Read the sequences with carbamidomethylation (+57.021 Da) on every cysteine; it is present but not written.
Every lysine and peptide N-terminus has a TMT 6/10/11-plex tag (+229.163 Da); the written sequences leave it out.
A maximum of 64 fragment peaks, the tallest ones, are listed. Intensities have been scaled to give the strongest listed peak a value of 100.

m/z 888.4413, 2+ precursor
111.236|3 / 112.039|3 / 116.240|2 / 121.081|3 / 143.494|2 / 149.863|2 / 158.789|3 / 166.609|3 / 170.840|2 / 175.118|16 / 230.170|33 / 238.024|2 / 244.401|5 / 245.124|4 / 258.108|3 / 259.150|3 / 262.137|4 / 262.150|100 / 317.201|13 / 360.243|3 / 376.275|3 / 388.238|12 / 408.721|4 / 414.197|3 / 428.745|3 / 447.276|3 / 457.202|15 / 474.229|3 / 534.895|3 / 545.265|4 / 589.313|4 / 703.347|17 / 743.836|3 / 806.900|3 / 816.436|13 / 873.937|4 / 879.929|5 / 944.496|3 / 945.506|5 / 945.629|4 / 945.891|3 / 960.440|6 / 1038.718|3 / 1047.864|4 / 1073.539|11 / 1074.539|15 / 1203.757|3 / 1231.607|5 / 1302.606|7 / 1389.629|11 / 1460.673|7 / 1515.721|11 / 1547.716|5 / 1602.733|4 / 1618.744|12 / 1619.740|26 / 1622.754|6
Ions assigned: 262.15 = y2+; 230.17 = tag ion; 175.12 = y1+; 457.20 = y4-NH3+; 317.20 = b1+; 816.44 = b7+; 388.24 = b2+; 1073.54 = b10+; 960.44 = y10+; 1231.61 = b12+; 879.93 = precursor-NH3++; 589.31 = b5+; 245.12 = y2-NH3+; 545.27 = y5+; 474.23 = y4+; 944.50 = b9+; 360.24 = a2+; 447.28 = a3+; 258.11 = internal AGE
Suggested sequence: SASGGNLAGEASAPDSR (0.99)
Elemental formula: C68[13C]4H119N22[15N]O29
Intensity explained: 56%
Cleavages seen: 10 of 16
Protein match: Deleted in lung and esophageal cancer protein 1 Ig-like domain-containing protein (CHLRE_06g296850v5, A0A2K3DQM4)
Protein positions: 2070-2086
Species: Chlamydomonas reinhardtii
Neutral mass: 1774.868 Da

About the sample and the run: The sample was sourced from Chlamydomonas reinhardtii. Recorded for this sample: method: TMT 6-plex, Q Exactive Plus. Protease for the digest: trypsin. Fragmentation technique: HCD.